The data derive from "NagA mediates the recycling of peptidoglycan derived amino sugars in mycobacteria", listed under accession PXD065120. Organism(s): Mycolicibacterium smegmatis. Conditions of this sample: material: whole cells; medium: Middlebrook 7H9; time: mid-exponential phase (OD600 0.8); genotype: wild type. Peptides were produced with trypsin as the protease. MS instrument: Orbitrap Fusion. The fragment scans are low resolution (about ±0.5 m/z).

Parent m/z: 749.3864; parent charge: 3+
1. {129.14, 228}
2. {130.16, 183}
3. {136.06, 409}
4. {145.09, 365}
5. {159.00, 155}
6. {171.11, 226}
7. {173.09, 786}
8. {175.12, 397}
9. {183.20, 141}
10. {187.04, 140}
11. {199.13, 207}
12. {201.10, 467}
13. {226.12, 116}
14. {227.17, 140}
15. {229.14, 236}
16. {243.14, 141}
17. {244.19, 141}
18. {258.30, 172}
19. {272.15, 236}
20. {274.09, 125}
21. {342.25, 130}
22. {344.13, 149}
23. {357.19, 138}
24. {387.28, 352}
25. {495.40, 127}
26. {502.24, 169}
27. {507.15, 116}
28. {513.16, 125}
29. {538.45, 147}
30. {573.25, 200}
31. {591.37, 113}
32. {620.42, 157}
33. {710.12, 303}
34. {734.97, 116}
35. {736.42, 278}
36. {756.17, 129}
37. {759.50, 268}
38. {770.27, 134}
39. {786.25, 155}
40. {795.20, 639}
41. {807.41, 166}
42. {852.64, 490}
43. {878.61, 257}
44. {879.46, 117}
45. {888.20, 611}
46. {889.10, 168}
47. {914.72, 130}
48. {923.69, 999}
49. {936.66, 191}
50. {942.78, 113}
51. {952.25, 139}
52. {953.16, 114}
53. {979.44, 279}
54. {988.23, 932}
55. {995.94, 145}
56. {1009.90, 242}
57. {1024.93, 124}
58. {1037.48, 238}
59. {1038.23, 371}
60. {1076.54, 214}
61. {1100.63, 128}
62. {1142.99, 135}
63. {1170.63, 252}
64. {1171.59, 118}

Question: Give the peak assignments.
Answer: y1 +R 175.12; y3 +VL 387.28; y4 +D 502.24; y13^2 710.12; y14^2 +V 759.50; y15^2 +A 795.20; y16^2 +D 852.64; y17^2 +A 888.20; y18^2 +A 923.69; y19^2 +E 988.23; y20^2 +V 1037.48; b2 +TA 173.09; b3 +V 272.15; a2 145.09; a3 244.19

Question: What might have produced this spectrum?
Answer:
#1 TAVEAADAVIAVSSGMRDDVLR - 99%

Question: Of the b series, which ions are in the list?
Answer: b2 and b3.